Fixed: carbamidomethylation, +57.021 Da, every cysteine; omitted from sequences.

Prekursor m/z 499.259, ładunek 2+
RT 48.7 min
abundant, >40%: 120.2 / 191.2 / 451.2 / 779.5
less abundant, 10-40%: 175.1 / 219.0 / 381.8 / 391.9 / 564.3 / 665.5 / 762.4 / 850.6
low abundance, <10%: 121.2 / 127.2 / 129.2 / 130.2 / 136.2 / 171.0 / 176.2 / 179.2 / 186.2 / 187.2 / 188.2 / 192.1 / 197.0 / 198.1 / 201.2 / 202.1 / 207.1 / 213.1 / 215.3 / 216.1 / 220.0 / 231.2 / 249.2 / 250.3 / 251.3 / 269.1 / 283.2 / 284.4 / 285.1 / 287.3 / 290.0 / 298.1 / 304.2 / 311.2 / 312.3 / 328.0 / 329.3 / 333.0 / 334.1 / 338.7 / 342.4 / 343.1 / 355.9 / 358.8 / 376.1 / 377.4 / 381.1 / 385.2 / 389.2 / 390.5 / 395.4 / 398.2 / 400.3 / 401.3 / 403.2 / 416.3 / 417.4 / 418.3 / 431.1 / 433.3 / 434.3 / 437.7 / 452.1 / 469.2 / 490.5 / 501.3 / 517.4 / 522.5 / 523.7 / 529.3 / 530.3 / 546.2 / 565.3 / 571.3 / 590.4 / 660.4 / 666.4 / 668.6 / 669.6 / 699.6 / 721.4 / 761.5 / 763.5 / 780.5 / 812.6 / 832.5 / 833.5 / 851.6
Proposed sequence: FANTIFER (0.99)
Molecular formula: C46H68N12O13
Share of listed intensity explained: 49%
Bonds covered: 7 of 7
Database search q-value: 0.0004
Taxon: Methylorubrum extorquens
Order not shown by the fragments: none
Peak labels: 191.2 (a2), 779.5 (y6), 451.2 (y3), 219.0 (b2), 564.3 (y4), 665.5 (y5), 175.1 (y1), 762.4 (y6-NH3), 850.6 (y7), 490.5 (precursor-H2O 2+), 833.5 (y7-NH3), 763.5 (y6-NH3 iso1), 780.5 (y6 iso1), 416.3 (b4-H2O), 565.3 (y4 iso1), 304.2 (y2), 452.1 (y3 iso1), 832.5 (y7-H2O), 851.6 (y7 iso1), 529.3 (b5-H2O), 201.2 (b2-H2O), 287.3 (y2-NH3)

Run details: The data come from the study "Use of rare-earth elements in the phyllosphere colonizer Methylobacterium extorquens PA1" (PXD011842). The sample was prepared from Methylorubrum extorquens PA1. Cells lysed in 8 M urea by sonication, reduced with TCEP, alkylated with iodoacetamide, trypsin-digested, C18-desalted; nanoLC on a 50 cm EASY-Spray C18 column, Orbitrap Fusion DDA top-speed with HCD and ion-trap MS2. Conditions of this sample: strain: PA1; material: bacterial cells. Proteins were proteolysed with trypsin. Acquired on Orbitrap Fusion with HCD. The fragment scans are low resolution (about ±0.5 m/z).